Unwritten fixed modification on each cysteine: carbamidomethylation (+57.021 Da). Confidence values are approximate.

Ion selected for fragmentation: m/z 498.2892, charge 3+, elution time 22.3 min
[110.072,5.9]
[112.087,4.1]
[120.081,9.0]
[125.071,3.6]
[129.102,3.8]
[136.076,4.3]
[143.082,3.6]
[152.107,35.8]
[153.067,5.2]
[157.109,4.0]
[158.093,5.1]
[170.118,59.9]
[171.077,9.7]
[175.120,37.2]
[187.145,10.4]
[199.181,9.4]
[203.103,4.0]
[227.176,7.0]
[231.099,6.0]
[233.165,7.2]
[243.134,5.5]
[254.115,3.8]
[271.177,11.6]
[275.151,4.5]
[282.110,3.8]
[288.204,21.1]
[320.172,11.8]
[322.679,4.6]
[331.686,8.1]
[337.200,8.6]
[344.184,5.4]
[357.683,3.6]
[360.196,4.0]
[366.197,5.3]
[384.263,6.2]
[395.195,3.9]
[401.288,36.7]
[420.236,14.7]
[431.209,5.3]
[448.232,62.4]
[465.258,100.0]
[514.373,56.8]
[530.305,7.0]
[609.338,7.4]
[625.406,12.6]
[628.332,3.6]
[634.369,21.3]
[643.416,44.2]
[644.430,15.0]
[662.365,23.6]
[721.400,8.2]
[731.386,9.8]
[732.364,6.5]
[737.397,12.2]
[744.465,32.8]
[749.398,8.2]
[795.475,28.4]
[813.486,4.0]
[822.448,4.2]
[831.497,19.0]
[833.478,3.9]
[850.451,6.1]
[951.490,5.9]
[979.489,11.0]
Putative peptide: RYQK(hib)STELLIR [90%]
Precursor error: +3.2 ppm
Matched intensity: 60%
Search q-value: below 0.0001
Measured neutral mass: 1491.846 Da
Stretches of unproven order: R1-Y2
Peaks accounted for: y1 175.120, y2 288.204, y3 401.288, y4 514.373, y5 643.416, y6 744.465, y7 831.497, b2 320.172, b3 448.232, b4 662.365, b4²⁺ 331.686, b5 749.398, b6 850.451, b7 979.489, y1-H2O 157.109, y1-NH3 158.093, y2-NH3 271.177, y3-NH3 384.263, y5-H2O 625.406, y7-H2O 813.486, b3-NH3 431.209, b4-H2O²⁺ 322.679, b5-H2O 731.386, b5-NH3 732.364, b5-H2O²⁺ 366.197, a3 420.236, a4 634.369, a5 721.400, a6 822.448, a7 951.490, int(LL-CO) 199.181, int(TE-CO) 203.103, int(LL) 227.176, int(TE) 231.099, int(EL) 243.134, int(TEL) 344.184, immonium R-NH3 112.087, immonium Y 136.076

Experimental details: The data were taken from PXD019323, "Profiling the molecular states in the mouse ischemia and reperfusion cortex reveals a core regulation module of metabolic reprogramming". Organism(s): Mus musculus. Proteins were proteolysed with trypsin. These are HCD spectra acquired on Q Exactive Plus.